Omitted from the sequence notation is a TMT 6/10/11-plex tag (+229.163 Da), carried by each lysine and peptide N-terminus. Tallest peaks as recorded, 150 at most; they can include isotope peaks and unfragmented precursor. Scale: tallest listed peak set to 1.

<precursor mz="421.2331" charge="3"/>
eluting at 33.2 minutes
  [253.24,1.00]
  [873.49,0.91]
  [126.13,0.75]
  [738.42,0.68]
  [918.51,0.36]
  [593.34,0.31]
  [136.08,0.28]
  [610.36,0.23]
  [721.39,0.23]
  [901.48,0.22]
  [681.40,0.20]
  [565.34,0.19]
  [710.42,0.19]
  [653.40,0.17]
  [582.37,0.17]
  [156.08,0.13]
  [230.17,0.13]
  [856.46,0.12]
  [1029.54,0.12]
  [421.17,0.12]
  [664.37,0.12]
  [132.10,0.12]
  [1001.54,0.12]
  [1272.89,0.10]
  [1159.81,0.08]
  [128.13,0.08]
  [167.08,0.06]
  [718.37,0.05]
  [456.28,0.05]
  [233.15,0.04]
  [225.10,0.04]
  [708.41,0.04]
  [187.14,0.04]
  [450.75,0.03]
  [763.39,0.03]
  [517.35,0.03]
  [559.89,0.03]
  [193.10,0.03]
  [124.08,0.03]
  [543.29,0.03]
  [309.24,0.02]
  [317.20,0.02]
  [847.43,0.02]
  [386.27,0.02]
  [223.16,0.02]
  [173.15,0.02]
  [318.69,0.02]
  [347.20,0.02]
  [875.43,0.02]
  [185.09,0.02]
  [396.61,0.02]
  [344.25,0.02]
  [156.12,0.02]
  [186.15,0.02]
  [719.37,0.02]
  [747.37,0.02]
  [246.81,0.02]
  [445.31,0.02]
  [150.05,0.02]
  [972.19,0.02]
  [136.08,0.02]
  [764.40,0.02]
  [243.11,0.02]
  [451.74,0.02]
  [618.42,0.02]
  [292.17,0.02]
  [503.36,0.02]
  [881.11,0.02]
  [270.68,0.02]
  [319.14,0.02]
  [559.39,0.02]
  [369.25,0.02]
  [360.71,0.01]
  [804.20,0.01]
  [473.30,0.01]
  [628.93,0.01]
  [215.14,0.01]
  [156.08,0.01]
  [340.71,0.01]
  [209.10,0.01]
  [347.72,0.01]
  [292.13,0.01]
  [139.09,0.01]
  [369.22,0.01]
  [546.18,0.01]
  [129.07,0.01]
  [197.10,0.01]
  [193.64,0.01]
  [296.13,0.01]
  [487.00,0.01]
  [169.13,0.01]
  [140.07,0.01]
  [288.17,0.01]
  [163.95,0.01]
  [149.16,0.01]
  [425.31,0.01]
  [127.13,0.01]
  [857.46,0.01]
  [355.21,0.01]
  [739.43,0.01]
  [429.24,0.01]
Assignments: 132.10 y1; 233.15 y2; 386.27 b1; 193.64 b1²⁺; 473.30 b2; 610.36 b3; 681.40 b4; 738.42 b5; 901.48 b6; 1029.54 b7; 215.14 y2-H2O; 456.28 b2-NH3; 593.34 b3-NH3; 664.37 b4-NH3; 721.39 b5-NH3; 360.71 b5-H2O²⁺; 445.31 a2; 582.37 a3; 653.40 a4; 710.42 a5; 873.49 a6; 1001.54 a7; 292.13 internal AGY; 296.13 internal SHA; 136.08 imm(Y); 230.17 tag ion; 126.13 reporter; 127.13 reporter; 128.13 reporter; 739.43 b5 iso1
Peptide matches: {"RSHAGYQTI": 0.99}
PTMs: only the fixed ones
Molecular formula: C52[13C]4H89N16[15N]O16
Mass error: -0.2 ppm
Explained intensity: 61%
Bond coverage: 8 of 8
From protein: Lysosome-associated membrane glycoprotein 1 (LAMP1, P11279)
Location: 409-417
Measured neutral mass: 1260.677 Da
Residues whose order the peaks leave open: none

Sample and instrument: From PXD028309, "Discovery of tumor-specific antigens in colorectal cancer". The sample was prepared from Homo sapiens. Sample details: material: colon tissue (tumor and matched normal adjacent tissue); clinical group: colorectal cancer patient; extract: MHC class I immunoprecipitation (W6/32); tmt channels: normal adjacent tissue (126) and tumor (127N). Proteins were cut into peptides with trypsin. Acquired on Orbitrap Exploris 480.